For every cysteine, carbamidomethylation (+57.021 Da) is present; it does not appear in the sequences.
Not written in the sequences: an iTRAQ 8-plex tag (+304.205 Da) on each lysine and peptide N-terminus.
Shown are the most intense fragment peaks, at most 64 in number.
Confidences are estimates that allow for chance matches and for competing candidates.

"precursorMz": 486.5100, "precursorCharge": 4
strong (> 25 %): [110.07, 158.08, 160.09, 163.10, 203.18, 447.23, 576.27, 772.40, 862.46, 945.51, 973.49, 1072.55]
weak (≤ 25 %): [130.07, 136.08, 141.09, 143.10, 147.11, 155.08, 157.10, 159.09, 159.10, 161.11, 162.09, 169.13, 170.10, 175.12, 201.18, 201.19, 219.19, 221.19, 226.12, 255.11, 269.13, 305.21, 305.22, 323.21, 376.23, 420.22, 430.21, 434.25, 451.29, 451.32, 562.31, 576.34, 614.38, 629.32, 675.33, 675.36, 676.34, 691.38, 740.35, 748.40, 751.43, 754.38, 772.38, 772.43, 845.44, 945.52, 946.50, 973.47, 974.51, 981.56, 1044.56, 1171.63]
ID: DRDGPQVVPVEGSQR
Confidence: 0.99
Modified residues: only the fixed ones
Theoretical neutral mass: 1942.0175 Da
Mass error: -3.4 ppm
Intensity explained: 31%
Backbone bonds with an ion: 10 of 14
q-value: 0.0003
Protein match: Tenascin XB (TNXB, A0ABI7YZP1)
Position in protein: 1347-1361
Order not fixed by the main ion series: D1-R2, D3-G4, G12-Q14
Peaks accounted for: 973.49: b6 | 772.40: y7 | 1072.55: b7 | 447.23: y4 | 576.27: y5 | 175.12: y1 | 748.40: b4 | 845.44: b5 | 1171.63: b8 | 576.34: b2 | 675.33: y6 | 430.21: y4-NH3 | 754.38: y7-H2O

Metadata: Sample: Felis catus. The digesting enzyme was trypsin. The instrument in this experiment was TripleTOF 5600.